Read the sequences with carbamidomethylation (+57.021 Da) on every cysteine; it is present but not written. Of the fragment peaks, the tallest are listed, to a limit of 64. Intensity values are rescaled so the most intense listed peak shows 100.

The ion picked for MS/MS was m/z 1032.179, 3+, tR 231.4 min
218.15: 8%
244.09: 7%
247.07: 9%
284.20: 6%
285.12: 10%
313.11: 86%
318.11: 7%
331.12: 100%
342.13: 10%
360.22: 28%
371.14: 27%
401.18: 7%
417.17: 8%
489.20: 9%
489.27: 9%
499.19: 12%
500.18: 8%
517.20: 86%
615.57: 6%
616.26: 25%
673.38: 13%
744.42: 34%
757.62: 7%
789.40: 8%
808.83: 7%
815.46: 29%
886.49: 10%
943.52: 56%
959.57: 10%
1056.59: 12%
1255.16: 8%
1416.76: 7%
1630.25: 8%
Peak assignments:
* 218.15 = y2
* 360.22 = y4
* 489.27 = y5
* 673.38 = y7
* 744.42 = y8
* 815.46 = y9
* 886.49 = y10
* 943.52 = y11
* 1056.59 = y12
* 331.12 = b3
* 517.20 = b4
* 616.26 = b5
* 313.11 = b3-H2O
* 499.19 = b4-H2O
* 489.20 = a4
* 244.09 = internal EN
* 284.20 = internal VIA
* 342.13 = internal DPE
* 401.18 = internal WVD
* 417.17 = internal TEW
Plausible peptides:
1) [+43.0058]-GTEWVDPEDPTVIAENELLGAAAAIEAAAK (90%)
Molecular formula: C135H212N34O49
Cleavages seen: 12 of 29
Protein: Talin-1 (TLN1, Q9Y490)
Location: 2292-2321
Species: Homo sapiens
Neutral mass: 3093.515 Da
Stretches of unproven order: G1-E3, D6-L18, A24-I25, A29-K30

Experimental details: Species of origin: Homo sapiens. Fragmentation was done with HCD.